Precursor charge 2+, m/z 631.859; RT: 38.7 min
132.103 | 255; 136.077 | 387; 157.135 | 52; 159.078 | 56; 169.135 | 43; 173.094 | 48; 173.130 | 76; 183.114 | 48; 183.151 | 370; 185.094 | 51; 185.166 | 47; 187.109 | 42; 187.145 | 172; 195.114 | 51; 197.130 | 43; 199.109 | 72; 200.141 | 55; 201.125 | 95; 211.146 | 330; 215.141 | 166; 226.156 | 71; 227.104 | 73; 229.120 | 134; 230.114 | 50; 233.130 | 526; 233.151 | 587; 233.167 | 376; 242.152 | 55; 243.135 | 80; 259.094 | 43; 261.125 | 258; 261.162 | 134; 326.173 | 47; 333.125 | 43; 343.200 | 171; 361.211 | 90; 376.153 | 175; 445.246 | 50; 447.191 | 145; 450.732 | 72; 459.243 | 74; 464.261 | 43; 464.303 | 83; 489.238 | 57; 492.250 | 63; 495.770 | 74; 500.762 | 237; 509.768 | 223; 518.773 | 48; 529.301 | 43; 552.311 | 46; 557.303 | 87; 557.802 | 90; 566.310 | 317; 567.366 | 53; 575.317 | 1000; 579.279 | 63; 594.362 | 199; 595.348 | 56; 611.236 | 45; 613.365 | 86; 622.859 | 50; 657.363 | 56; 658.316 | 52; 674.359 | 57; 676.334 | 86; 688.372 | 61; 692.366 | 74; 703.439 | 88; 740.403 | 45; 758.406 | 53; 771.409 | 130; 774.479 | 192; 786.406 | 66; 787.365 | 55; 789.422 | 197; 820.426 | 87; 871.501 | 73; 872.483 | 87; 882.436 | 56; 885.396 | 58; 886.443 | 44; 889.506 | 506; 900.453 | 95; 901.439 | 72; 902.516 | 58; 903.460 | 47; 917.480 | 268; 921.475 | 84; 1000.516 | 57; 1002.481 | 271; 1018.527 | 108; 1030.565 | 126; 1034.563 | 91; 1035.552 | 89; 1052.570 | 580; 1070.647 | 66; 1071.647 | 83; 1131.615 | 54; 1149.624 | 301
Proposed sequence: IPYDAKTIQTI
Match confidence: very strong
Formula: C58H95N13O18 | Monoisotopic mass: 1261.6918 Da | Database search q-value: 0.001 | Residues the ladder does not order: none
Peak assignments:
132.103: y1
136.077: imm(Y)
183.151: a2
200.141: int AK
211.146: b2
215.141: y2-18
230.114: int QT
233.130: int PY-28
233.151: y2
242.152: int IQ
261.125: int PY
343.200: y3-18
361.211: y3
376.153: int PYD
447.191: int PYDA
489.238: b4
557.303: b10-18(2+)
557.802: b10-17(2+)
566.310: b10(2+)
575.317: y10(2+)
622.859: precursor-18(2+)
676.334: int PYDAKT
688.372: b6
703.439: y6
771.409: b7-18
774.479: y7
789.422: b7
871.501: y8-18
872.483: y8-17
889.506: y8
1030.565: b9
1034.563: y9-18
1035.552: y9-17
1052.570: y9
1131.615: b10
1149.624: y10

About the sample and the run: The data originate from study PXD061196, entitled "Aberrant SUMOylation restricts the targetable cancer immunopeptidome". Species: Homo sapiens. The study asks how aberrant SUMOylation shapes the HLA class-I immunopeptidome of lymphoma and other cancer cells. A panel of lymphoma cell lines was profiled by HLA-I ligandomics, and selected lines were treated with the SUMOylation inhibitor subasumstat (TAK-981), IFN-gamma or both. This deposit holds a single HLA class-I ligand run from one untreated panel cell line. Sample conditions: strain: Karpas-1106P; material: cells (cell line); health: primary mediastinal large B-cell lymphoma; extract: HLA class-I bound peptides (W6/32 immunopurification). Digestion protocol: none (no protease). Mass spectrometer: Q Exactive. Fragmentation method: HCD.